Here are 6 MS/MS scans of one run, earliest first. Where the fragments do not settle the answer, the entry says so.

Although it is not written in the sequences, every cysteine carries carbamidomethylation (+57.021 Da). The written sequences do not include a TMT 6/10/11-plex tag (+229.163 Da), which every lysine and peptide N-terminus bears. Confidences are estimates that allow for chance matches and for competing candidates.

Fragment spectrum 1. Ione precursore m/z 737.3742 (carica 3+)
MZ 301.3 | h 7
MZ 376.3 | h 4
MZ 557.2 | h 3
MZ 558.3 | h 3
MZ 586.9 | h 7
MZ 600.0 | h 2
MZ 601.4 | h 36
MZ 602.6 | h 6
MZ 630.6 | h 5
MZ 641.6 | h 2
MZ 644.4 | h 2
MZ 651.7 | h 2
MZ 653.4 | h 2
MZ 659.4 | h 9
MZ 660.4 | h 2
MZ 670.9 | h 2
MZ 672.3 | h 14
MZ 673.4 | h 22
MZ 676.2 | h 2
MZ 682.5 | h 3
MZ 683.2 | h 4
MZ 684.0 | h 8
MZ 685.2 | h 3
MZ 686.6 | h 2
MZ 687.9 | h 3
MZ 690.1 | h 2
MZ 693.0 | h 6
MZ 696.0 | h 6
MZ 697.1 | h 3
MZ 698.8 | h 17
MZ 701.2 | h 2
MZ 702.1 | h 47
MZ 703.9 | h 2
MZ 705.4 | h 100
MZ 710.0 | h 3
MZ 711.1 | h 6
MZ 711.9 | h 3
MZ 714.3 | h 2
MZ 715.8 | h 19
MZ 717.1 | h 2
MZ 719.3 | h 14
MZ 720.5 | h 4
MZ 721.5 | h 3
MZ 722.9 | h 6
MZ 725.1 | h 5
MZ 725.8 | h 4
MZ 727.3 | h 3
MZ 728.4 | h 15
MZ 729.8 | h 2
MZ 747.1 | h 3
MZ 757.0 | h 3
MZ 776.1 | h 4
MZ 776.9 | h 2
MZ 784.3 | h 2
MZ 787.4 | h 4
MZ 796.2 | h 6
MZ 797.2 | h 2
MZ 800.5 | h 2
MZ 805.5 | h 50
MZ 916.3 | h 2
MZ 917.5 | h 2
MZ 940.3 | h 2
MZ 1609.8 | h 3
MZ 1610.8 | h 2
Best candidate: SPGSTPTT(ph)PTSSQAPQK (60%); alternatively SPGSTPT(ph)TPTSSQAPQK (15%)
Fragment assignments (first sequence):
ion	m/z
y3(2+)	301.3
y1	376.3
b4	558.3
y9(2+)	586.9
y3	601.4
y3 iso1	602.6
b11-H2O(2+)	653.4
b5	659.4
b5 iso1	660.4
y4	672.3
y11-H2O(2+) or y11-NH3(2+)	719.3
y5	800.5
b14(2+)	805.5
b14	1609.8
b14 iso1	1610.8

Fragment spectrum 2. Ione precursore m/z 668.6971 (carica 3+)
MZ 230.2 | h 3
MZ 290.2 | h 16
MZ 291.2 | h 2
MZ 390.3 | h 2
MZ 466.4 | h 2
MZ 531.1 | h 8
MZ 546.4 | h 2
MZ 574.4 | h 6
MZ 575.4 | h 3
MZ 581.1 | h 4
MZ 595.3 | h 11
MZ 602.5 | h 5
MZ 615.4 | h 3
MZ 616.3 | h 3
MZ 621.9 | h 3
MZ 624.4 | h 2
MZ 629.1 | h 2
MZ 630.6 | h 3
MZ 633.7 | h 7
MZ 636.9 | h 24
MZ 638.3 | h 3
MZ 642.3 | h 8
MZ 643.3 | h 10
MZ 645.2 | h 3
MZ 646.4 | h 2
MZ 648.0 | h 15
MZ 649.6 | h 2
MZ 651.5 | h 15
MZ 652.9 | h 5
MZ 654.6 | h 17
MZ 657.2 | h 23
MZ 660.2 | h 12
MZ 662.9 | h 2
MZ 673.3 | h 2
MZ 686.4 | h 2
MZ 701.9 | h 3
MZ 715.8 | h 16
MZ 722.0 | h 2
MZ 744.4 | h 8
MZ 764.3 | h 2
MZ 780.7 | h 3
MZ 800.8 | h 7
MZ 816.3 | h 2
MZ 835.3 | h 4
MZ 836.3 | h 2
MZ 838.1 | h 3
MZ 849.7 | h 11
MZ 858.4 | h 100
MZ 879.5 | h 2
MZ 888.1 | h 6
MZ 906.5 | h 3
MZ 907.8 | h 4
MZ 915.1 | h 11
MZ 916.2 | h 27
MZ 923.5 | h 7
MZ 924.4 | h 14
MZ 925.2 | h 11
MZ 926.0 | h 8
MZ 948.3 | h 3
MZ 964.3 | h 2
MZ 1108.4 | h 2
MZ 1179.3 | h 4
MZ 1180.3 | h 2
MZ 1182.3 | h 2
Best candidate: TNEKEQLQGLN(deam)DR (95%)
Precursor error: +0.3 ppm | Protein's organism: Homo sapiens | Order not fixed by the main ion series: T1-N2, K4-Q6, Q8-G9, D12-R13
Fragment assignments:
ion	m/z
y2	290.2
b3	574.4
b6(2+)	595.3
b7-H2O(2+)	642.3
b7(2+)	651.5
prec-H2O(3+)	662.9
y10(2+) or b8(2+)	715.8
b9(2+)	744.4
y11(2+)	780.7
b10(2+)	800.8
b11(2+)	858.4
b12-H2O(2+)	906.5

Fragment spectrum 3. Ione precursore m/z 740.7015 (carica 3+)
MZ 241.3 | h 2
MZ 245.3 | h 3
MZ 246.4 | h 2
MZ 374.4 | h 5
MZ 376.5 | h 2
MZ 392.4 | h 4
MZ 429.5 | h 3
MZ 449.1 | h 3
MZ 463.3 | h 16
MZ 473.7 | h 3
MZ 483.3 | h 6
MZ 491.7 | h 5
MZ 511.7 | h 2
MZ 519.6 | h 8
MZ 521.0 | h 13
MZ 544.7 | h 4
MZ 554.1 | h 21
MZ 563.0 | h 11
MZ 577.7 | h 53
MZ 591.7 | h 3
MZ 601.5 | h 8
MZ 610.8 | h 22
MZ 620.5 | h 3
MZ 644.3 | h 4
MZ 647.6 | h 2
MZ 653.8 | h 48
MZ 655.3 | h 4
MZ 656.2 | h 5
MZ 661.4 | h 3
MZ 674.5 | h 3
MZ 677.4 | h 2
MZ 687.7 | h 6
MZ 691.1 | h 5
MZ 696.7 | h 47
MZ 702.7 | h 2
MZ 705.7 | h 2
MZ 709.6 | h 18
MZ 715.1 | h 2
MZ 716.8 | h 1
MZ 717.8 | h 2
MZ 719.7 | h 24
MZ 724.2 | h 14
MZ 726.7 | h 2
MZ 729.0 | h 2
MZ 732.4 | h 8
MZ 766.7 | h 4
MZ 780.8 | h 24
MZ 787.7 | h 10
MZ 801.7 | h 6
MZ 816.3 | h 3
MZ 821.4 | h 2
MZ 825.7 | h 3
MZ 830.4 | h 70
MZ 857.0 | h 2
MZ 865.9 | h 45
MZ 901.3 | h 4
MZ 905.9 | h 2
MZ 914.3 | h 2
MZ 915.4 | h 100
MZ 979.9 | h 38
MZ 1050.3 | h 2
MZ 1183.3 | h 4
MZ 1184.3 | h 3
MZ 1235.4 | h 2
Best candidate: CGSGPVHISGQHLVAVEED (99%)
Precursor error: -0.8 ppm | Protein's organism: Homo sapiens | Order not fixed by the main ion series: C1-V6, H7-I8, G10-Q11
Fragment assignments:
ion	m/z
b8(2+)	519.6
b9-H2O(2+) or b14(3+)	554.1
b9(2+)	563.0
b15(3+)	577.7
b17(3+)	653.8
b11(2+)	655.3
y6	661.4
b18(3+)	696.7
b12(2+)	724.2
b13(2+)	780.8
b6	787.7
b14(2+)	830.4
b15(2+)	865.9
b16(2+)	915.4
b17(2+)	979.9

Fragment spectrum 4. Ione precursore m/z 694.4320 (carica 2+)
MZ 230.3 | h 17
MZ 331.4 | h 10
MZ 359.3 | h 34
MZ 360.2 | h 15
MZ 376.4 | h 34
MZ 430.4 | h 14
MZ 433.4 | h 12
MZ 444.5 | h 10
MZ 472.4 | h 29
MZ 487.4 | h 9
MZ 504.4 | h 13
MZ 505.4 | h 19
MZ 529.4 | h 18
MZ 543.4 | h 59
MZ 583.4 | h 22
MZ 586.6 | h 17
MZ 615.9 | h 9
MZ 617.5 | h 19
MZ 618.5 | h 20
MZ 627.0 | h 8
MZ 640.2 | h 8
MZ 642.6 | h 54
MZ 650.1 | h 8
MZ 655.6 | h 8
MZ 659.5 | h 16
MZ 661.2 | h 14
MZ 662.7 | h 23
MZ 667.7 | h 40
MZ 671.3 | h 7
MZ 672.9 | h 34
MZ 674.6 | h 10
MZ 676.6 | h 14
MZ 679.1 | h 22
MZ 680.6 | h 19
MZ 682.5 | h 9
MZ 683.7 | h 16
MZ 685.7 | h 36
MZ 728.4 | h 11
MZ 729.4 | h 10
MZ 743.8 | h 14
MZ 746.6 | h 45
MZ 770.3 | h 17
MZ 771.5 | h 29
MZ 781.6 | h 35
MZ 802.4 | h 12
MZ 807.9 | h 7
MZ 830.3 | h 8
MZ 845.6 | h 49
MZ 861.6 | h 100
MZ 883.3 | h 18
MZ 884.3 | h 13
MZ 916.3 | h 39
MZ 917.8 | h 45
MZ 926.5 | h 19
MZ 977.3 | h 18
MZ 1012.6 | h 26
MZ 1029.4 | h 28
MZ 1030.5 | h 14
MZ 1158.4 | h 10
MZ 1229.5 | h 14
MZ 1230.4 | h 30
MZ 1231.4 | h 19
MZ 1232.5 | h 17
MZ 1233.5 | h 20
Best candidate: ELAVQIQ(deam)K (55%); alternatively ELAVQ(deam)IQK (45%)
Protein's organism: Homo sapiens
Fragment assignments (first sequence):
ion	m/z
a1	331.4
b1	359.3
y1	376.4
a2	444.5
b2	472.4
y2-H2O	487.4
y2	505.4
b3	543.4
y3	618.5
b4	642.6
prec-H2O(2+)	685.7
y4	746.6
y5	845.6

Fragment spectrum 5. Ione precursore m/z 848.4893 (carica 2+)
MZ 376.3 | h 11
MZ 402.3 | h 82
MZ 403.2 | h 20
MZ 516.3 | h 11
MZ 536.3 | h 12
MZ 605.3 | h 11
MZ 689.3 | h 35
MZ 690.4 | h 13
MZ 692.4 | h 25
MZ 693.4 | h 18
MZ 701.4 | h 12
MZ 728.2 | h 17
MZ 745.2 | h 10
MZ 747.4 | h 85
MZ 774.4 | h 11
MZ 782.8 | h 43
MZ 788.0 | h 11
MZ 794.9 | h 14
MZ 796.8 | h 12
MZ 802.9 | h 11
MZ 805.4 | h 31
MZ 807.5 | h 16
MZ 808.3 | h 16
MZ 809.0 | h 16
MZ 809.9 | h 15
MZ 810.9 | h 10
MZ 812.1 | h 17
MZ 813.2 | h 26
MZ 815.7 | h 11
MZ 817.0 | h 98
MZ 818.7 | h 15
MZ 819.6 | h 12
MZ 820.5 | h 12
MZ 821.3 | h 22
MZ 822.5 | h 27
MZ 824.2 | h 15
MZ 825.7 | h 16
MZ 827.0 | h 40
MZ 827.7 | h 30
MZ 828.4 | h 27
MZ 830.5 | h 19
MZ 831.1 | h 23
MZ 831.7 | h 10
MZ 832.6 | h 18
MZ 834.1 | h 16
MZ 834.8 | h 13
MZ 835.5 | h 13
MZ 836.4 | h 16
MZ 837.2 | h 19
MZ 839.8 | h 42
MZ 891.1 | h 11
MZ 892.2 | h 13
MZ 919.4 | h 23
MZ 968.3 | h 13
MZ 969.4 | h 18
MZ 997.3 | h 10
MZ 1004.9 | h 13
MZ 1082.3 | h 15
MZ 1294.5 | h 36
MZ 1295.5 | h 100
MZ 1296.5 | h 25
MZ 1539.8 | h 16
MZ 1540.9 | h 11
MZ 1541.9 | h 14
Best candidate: GN(deam)NVLYISTQK (85%); alternatively GNN(deam)VLYISTQK (10%)
Precursor error: +1.9 ppm | Protein's organism: Homo sapiens | Order not fixed by the main ion series: G1-N2, V4-L5, T9-Q10
Fragment assignments (first sequence):
ion	m/z
y1	376.3
b2	402.3
b2 iso1	403.2
b3	516.3
y3	605.3
y4	692.4
b5	728.2
y5	805.4
prec-H2O(2+)	839.8
y6	968.3
y9	1294.5

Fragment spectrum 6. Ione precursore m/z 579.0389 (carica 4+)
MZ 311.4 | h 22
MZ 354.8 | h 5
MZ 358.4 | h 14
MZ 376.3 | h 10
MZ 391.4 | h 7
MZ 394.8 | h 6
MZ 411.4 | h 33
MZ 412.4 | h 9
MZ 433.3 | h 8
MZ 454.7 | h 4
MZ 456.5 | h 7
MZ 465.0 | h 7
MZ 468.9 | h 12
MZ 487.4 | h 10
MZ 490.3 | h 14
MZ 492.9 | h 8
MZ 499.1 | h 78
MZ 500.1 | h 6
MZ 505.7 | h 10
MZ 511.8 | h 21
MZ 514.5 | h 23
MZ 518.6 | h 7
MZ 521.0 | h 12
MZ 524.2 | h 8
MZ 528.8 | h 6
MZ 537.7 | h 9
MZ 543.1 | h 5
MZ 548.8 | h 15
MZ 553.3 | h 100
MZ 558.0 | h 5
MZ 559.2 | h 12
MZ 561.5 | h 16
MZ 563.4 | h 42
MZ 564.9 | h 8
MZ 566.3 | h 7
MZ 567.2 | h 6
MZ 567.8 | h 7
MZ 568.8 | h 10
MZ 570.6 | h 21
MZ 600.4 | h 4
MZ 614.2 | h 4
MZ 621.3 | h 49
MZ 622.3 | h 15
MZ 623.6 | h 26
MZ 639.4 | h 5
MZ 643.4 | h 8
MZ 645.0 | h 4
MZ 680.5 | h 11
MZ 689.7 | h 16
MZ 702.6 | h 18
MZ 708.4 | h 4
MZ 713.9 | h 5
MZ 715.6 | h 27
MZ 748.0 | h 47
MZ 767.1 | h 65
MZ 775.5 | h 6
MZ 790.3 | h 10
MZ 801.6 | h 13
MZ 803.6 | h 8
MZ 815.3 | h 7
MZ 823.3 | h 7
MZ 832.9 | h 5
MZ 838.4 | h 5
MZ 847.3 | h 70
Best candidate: ALFM(ox)DITHDNECPIVHR (99%)
Precursor error: +0.9 ppm | Protein's organism: Homo sapiens | Order not fixed by the main ion series: A1-F3, D5-I6, T7-H8, D9-N10, P13-I14, V15-R17
Fragment assignments:
ion	m/z
y5(2+)	311.4
y3	411.4
y3 iso1	412.4
b3	561.5
y9(2+)	570.6
y5	621.3
y5 iso1	622.3
a4 or y11-H2O(2+)	680.5
y11(2+)	689.7
b10(2+)	702.6
b4	708.4
b11(2+)	767.1
y13(2+)	803.6
b12(2+)	847.3

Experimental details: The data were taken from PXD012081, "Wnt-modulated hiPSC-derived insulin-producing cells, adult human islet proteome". Organism of origin: Homo sapiens. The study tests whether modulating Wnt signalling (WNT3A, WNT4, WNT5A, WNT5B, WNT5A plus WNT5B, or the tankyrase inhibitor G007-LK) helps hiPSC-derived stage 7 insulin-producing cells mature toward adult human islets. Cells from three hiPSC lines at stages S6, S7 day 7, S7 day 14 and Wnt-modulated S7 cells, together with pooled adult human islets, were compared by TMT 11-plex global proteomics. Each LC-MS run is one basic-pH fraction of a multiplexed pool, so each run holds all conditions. The enzyme used for digestion was trypsin. Measured on Orbitrap Fusion (CID). MS2 resolution: low (0.5 m/z tolerance).